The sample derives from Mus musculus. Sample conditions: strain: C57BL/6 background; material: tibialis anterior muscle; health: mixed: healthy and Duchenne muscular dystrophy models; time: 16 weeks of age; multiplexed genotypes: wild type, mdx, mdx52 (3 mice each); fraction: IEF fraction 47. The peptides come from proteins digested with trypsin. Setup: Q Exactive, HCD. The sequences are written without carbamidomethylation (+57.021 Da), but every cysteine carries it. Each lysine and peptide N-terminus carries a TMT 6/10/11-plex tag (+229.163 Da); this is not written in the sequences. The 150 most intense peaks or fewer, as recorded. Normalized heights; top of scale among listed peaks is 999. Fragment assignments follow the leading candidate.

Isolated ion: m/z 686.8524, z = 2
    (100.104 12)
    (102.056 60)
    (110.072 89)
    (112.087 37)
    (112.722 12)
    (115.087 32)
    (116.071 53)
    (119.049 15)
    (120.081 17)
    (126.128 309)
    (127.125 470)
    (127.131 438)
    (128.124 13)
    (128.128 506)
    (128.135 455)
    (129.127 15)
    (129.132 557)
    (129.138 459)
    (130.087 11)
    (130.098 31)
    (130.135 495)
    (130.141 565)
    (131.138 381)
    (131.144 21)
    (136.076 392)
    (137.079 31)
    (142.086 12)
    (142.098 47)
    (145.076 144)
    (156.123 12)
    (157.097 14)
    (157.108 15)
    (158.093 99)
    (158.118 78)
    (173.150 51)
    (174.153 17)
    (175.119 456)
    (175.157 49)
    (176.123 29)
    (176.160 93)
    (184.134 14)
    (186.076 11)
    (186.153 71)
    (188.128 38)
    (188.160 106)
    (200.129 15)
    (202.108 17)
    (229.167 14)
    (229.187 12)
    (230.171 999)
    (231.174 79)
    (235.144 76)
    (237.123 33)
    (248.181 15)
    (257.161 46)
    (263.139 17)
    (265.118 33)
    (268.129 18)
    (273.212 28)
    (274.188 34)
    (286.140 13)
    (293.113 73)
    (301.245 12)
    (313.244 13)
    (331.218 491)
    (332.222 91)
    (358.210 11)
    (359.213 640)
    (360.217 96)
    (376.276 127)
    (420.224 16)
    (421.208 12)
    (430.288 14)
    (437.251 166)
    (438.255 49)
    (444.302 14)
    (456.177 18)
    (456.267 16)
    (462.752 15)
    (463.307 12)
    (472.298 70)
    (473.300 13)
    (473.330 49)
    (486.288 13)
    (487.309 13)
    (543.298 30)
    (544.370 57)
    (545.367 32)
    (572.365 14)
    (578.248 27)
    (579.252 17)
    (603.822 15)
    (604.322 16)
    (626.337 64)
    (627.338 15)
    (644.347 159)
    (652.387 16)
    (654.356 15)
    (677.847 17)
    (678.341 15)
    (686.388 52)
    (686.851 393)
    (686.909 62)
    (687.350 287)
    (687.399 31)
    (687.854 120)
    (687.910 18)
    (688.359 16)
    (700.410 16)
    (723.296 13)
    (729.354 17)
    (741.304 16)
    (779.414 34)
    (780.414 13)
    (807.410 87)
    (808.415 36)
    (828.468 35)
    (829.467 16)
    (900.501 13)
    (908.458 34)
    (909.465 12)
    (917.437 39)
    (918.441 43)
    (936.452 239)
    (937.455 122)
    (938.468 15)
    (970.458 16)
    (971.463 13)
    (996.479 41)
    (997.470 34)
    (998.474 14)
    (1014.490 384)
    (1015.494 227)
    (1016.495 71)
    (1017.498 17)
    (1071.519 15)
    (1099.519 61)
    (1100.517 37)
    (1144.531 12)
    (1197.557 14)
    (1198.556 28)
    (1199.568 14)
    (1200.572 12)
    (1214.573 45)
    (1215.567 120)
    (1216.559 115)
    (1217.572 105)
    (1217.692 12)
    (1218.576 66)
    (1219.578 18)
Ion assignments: y1 +R 175.119, y2 +V 274.188, y3 +Y 437.251, y5 +YE 729.354, y7 +ST 917.437, y8 +P 1014.490, b1 +E 359.213, b2 +P 456.267, b3 +S 543.298, b4 +T 644.347, b5 +Y 807.410, b6 +E 936.452, b7 +Y 1099.519, y1-H2O 157.108, y1-NH3 158.093, y2-NH3 257.161, y3-NH3 420.224, y8-H2O 996.479, y8-NH3 997.470, b4-H2O 626.337, b6-H2O 918.441, a1 331.218, a5 779.414, a6 908.458, a7 1071.519, prec-H2O^2+ 677.847, prec^2+ 686.851, internal YV-CO 235.144, internal TY-CO 237.123, internal YV 263.139, internal TY 265.118, internal PST-H2O 268.129, internal PST 286.140, internal YE 293.113, internal YEY 456.177, internal PSTYE 578.248, internal PSTYEY 741.304, immonium E 102.056, immonium R-NH3 112.087, immonium Y 136.076, intact tag 230.171, reporter 126.128, reporter 127.125, reporter 127.131, reporter 128.124, reporter 128.128, reporter 128.135, reporter 129.127, reporter 129.132, reporter 129.138, reporter 130.135, reporter 130.141, reporter 131.138, reporter 131.144, immonium Y iso1 137.079, y1 iso1 176.123, intact tag iso1 231.174, a1 iso1 332.222, b1 iso1 360.217, y3 iso1 438.255, internal PSTYE iso1 579.252, b4-H2O iso1 627.338, prec^2+ iso1 687.350, prec^2+ iso2 687.854, prec^2+ iso3 688.359, a5 iso1 780.414, b5 iso1 808.415, a6 iso1 909.465, b6 iso1 937.455, y8-NH3 iso1 998.474, y8 iso1 1015.494, y8 iso2 1016.495, y8 iso3 1017.498, b7 iso1 1100.517
Best candidate: EPSTYEYVR - 99%
Modifications: only the fixed ones
Formula: C59[13C]4H94N13[15N]O20
Precursor error: +2.1 ppm
Backbone bonds with an ion: 8 of 8
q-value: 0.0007
Protein: Circadian locomoter output cycles protein kaput (Clock, O08785)
Measured neutral mass: 1371.690 Da
Residues whose order the peaks leave open: none